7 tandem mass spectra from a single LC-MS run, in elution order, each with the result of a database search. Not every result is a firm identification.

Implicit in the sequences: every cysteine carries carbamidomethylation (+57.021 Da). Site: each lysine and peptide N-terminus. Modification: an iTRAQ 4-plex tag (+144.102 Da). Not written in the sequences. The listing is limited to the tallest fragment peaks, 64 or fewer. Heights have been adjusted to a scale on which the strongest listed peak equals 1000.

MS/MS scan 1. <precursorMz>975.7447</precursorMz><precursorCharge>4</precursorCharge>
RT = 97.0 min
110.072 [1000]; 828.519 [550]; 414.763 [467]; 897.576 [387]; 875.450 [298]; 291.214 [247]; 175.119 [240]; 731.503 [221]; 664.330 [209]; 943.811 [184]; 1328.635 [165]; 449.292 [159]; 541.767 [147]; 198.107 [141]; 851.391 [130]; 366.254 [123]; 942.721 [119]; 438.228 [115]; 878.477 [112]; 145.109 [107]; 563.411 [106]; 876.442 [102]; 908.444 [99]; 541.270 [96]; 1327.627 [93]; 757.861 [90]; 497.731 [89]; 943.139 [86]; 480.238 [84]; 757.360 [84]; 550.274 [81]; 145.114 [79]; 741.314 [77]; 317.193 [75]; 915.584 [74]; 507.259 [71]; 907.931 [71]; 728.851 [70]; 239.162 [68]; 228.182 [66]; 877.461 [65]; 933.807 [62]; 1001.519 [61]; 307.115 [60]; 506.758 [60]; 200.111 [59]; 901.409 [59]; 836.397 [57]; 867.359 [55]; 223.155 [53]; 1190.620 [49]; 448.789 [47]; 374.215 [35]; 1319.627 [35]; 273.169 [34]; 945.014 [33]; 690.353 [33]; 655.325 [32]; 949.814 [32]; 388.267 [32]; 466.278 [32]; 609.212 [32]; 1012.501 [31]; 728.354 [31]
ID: RPFTNDHSLDEGMGLVHSNTATEHIPS[Phospho]PAKK as its M+1 isotope (85%)
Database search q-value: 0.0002
Source protein: Hydroxymethylglutaryl-CoA synthase, cytoplasmic (Hmgcs1, Q8JZK9)
Protein positions: 469-499
Neutral mass: 3898.950 Da (M+1 peak)
Assigned peaks:
110.072,imm. H
145.109,whole tag
273.169,b3^2
291.214,y1
366.254,y4^2
438.228,b6^2
449.292,y6-98^2
506.758,b7^2
507.259,b7^2+i
541.270,b8-18^2
541.767,b8-18^2+i
550.274,b8^2
563.411,y2
655.325,b10-18^2
664.330,b10^2
728.851,b11^2
731.503,y4
757.360,b12^2
757.861,b12^2+i
851.391,b14^2
875.450,b6
897.576,y6-98
907.931,b15^2
1012.501,b7

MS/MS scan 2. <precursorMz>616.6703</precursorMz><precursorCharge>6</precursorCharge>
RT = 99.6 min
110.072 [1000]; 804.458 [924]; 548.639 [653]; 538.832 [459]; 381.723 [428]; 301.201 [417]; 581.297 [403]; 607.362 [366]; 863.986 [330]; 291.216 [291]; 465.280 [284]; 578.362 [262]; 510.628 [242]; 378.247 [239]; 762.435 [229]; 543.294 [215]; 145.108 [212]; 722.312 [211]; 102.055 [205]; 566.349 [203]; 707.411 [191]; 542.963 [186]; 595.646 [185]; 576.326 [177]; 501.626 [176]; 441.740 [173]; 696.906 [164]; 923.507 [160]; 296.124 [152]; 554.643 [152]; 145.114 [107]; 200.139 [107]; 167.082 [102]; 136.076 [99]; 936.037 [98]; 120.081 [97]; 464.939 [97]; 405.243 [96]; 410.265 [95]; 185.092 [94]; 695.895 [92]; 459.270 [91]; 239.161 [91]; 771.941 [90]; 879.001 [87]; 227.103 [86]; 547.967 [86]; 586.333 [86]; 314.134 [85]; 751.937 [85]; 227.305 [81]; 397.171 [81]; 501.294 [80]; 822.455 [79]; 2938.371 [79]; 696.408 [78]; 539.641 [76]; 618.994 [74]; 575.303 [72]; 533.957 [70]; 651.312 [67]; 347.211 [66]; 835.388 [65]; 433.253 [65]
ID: KFES[Phospho]PKFNHNLLPSETVHKPELSSK as its M+1 isotope (95%)
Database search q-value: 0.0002
Source protein: Tight junction protein 1 (Tjp1, P39447)
Protein positions: 1539-1563
Neutral mass: 3693.978 Da (M+1 peak)
Assigned peaks:
102.055,imm. E
110.072,imm. H
120.081,imm. F
145.108,whole tag
167.082,int PS-18
185.092,int PS
227.103,int PE
291.216,y1
296.124,int PSE-18
314.134,int PSE
347.211,b3^2
378.247,y2
381.723,b4-98^2
405.243,y8^3
410.265,int HK
465.280,y3
538.832,y7^2
566.349,b6-98^2
576.326,y13^3
578.362,y4
581.297,b10^3
607.362,y8^2
618.994,b11^3
651.312,int PSETVH
696.906,b8-98^2
707.411,y5
762.435,b4-98
771.941,y11^2
804.458,y6
822.455,y19^3
863.986,y13^2
879.001,b11-98^2

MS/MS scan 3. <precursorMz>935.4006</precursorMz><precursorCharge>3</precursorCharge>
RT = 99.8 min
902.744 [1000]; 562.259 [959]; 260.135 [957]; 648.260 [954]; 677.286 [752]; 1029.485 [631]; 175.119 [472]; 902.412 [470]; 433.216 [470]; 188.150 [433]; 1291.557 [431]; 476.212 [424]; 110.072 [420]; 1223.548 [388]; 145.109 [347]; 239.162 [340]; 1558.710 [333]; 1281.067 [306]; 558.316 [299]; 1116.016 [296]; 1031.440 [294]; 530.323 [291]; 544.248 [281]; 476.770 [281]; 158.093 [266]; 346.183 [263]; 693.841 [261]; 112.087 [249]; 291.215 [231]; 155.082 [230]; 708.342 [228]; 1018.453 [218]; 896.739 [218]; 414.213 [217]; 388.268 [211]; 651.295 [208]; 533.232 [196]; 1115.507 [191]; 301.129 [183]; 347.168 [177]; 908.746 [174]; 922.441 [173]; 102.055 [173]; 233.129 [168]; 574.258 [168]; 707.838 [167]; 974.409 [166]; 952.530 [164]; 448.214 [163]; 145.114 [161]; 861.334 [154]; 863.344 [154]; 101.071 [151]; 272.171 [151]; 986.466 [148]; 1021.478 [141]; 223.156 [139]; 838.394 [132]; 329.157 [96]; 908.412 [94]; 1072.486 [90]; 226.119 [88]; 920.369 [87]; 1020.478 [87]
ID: DSEGDSQGARPGLPYGLS[Phospho]DDESGGGR as its M+1 isotope (99%)
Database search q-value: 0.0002
Source protein: Zinc finger protein 513 (Znf513, Q6PD29)
Protein positions: 68-93
Neutral mass: 2803.180 Da (M+1 peak)
Assigned peaks:
101.071,imm. Q
102.055,imm. E
112.087,imm. R-17
145.109,whole tag
155.082,int PG
158.093,y1-17
175.119,y1
260.135,b1
329.157,b2-18
346.183,y4
347.168,b2
433.216,y5
448.214,a3
476.212,b3
533.232,b4
544.248,y6-18
562.259,y6
574.258,b10^2
648.260,b5
651.295,b12^2
677.286,y7
707.838,b13^2
708.342,b13^2+i
861.334,y9-98
863.344,b7
902.412,parent-98^3
902.744,parent-98^3+i
920.369,b8
974.409,y10-98
1029.485,y21-98^2
1031.440,y11-98
1072.486,b20-98^2
1115.507,y23-98^2
1116.016,y23-98^2+i
1223.548,y25-98^2
1291.557,y13-98
1558.710,y16-98

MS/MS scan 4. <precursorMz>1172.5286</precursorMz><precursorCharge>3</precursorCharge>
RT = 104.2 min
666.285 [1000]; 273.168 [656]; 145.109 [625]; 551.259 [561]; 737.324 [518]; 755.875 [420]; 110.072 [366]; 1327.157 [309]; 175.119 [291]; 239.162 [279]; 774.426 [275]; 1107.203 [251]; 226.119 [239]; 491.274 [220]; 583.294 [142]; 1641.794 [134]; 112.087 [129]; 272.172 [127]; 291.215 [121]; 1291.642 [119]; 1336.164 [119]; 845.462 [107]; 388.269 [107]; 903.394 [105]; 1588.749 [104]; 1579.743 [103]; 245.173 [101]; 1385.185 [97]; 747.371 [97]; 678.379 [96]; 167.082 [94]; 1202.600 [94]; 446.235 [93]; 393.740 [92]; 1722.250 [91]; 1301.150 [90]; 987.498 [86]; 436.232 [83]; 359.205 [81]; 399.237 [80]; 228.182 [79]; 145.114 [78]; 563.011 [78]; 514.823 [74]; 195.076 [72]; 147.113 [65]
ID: QYDDAPSVPRGPT[Phospho]PS[Phospho]PVNEQSSAFVHSSPR as its M+2 isotope (60%); QYDDAPS[Phospho]VPRGPTPS[Phospho]PVNEQSSAFVHSSPR as its M+2 isotope (25%)
Localization is not certain.
Source protein: Junctional cadherin 5-associated protein (Jcad, Q5DTX6)
Protein positions: 472-501
Neutral mass: 3514.564 Da (M+2 peak)
Assigned peaks for the leading candidate:
110.072,imm. H
112.087,imm. R-17
145.109,whole tag
175.119,y1
245.173,a1
272.172,y2
273.168,b1
359.205,y3
436.232,b2
446.235,y4
551.259,b3
583.294,y5
666.285,b4
737.324,b5
755.875,b13-98^2
903.394,b7-18
987.498,y9
1202.600,y11
1641.794,y15

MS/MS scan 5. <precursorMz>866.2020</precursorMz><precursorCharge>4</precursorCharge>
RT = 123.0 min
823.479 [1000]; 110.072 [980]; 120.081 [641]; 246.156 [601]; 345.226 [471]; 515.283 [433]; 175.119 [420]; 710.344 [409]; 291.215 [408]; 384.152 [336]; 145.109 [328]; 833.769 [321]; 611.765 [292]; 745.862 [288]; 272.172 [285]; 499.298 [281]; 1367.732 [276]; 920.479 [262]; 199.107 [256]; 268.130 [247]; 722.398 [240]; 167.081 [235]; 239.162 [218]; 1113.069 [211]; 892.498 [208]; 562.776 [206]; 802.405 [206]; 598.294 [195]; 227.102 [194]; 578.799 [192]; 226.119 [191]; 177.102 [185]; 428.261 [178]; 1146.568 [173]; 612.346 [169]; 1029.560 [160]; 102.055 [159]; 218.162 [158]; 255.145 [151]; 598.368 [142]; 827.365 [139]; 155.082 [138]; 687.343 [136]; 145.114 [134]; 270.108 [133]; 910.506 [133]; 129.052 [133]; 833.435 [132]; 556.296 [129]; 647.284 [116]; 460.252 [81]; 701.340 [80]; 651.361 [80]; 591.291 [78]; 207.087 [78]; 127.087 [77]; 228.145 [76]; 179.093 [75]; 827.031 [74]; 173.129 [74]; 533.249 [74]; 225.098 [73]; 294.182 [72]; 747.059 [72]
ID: TVPST[Phospho]PTLVVPHRTDGFAEAIHSPQVAGVPR as its M+1 isotope (45%); TVPSTPTLVVPHRTDGFAEAIHS[Phospho]PQVAGVPR as its M+1 isotope (25%); TVPS[Phospho]TPTLVVPHRTDGFAEAIHSPQVAGVPR as its M+1 isotope (20%)
Localization is not certain.
Source protein: Nucleoprotein TPR (Tpr, F6ZDS4)
Protein positions: 2201-2231
Neutral mass: 3460.779 Da (M+1 peak)
Assigned peaks for the leading candidate:
102.055,imm. E
110.072,imm. H
120.081,imm. F
145.109,whole tag
175.119,y1
199.107,int PT
207.087,int HS-18
218.162,a1
225.098,int HS
226.119,int PQ
246.156,b1
255.145,y2-17
272.172,y2
345.226,b2
428.261,y4
499.298,y5
515.283,y10-18^2
598.368,y6
612.346,b5-98
823.479,y8
892.498,y9-18
910.506,y9
1029.560,y10-18
1113.069,y21-17^2
1367.732,y26-17^2

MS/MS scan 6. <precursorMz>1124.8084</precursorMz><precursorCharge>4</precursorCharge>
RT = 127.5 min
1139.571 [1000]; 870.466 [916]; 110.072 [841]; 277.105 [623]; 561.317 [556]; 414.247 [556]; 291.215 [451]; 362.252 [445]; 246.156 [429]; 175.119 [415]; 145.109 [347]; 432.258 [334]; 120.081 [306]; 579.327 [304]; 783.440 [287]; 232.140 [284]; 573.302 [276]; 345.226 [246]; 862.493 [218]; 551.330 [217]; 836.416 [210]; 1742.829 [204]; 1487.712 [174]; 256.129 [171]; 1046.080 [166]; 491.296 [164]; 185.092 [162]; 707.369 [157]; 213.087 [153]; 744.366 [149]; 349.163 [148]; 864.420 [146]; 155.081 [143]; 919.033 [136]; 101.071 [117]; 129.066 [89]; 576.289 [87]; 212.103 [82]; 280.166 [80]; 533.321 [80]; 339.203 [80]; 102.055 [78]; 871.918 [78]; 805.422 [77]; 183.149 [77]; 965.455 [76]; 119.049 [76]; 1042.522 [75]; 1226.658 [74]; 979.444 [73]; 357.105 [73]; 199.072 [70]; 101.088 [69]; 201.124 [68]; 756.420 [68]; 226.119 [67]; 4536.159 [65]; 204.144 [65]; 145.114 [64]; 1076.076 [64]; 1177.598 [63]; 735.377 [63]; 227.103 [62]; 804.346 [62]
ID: SISFPEVPRS[Phospho]PKQIPSS[Phospho]PLQQPASPNHPGDSPLPTEAR as its M+2 isotope (65%); SISFPEVPRS[Phospho]PKQIPS[Phospho]SPLQQPASPNHPGDSPLPTEAR as its M+2 isotope (15%); SISFPEVPRS[Phospho]PKQIPSSPLQQPAS[Phospho]PNHPGDSPLPTEAR as its M+2 isotope (5%)
Localization is not certain.
Source protein: Supervillin (Svil, Q8K4L3)
Protein positions: 218-255
Neutral mass: 4495.204 Da (M+2 peak)
Assigned peaks for the leading candidate:
101.071,imm. Q
102.055,imm. E
110.072,imm. H
120.081,imm. F
145.109,whole tag
155.081,int PG
175.119,y1
185.092,int PS
201.124,int IS
204.144,a1
212.103,int PN
226.119,int QP
227.103,int PE
232.140,b1
246.156,y2
256.129,int PAS
339.203,int QIP
345.226,b2
349.163,int PNH
414.247,b3-18
432.258,b3
551.330,a4
561.317,b4-18
573.302,y5
579.327,b4
744.366,y14^2
783.440,y7
805.422,b6
862.493,b13-98^2
870.466,y8
871.918,y17^2
919.033,b14-98^2
1042.522,y10
1139.571,y11
1226.658,b10-98
1487.712,y14
1742.829,y17

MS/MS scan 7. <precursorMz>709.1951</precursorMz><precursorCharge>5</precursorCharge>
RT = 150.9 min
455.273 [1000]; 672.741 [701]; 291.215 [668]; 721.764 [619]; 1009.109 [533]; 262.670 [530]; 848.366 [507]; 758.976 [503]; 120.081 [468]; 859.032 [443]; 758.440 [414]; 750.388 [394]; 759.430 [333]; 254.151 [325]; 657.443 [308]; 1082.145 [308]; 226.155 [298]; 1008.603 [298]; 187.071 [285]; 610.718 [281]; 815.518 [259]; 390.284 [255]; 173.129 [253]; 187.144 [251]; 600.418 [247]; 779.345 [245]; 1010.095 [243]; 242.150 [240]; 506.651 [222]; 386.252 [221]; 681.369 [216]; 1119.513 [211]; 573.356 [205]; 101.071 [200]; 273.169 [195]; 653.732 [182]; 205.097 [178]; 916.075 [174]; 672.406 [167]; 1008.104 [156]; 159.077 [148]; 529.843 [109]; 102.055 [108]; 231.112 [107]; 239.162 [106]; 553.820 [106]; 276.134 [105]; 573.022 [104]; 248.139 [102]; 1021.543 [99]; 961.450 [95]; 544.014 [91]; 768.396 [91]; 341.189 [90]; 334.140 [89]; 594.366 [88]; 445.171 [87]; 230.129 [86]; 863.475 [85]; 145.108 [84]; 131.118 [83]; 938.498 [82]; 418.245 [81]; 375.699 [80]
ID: QLS[Phospho]PESLGTLQFGELSLGKEEKGPLVK as its M+1 isotope (95%)
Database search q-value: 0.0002
Source protein: Microtubule-associated protein 1A (Map1a, Q9QYR6)
Protein positions: 1203-1229
Neutral mass: 3540.939 Da (M+1 peak)
Assigned peaks:
101.071,imm. Q
102.055,imm. E
120.081,imm. F
145.108,whole tag
159.077,int GT
187.071,int GE
205.097,int FG
242.150,int LQ
248.139,int QF-28
273.169,b1
276.134,int QF
291.215,y1
334.140,int FGE
386.252,b2
390.284,y2
455.273,b3-98
529.843,y7^2
544.014,y11^3
573.022,y12^3
573.356,y12^3+i
594.366,y8^2
600.418,y4
610.718,y13^3
653.732,y14^3
657.443,y5
672.741,y15^3
681.369,b5-98
721.764,y16^3
758.976,y10^2
768.396,b6-98
779.345,b5
815.518,y11^2
848.366,b6-18
859.032,y12^2
938.498,b8-98
961.450,b7-18
1008.603,y15^2
1009.109,y15^2+i
1082.145,y16^2
1119.513,b9-18

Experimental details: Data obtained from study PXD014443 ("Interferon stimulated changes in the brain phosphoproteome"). The sample comes from Mus musculus. Urea/thiourea lysis, reduction/alkylation, trypsin digestion, 4-plex iTRAQ labelling, phosphopeptide enrichment into single, multi and non-phosphorylated pools, offline HILIC fractionation (10 fractions), DDA on Q Exactive Plus. The proteins were cleaved with trypsin.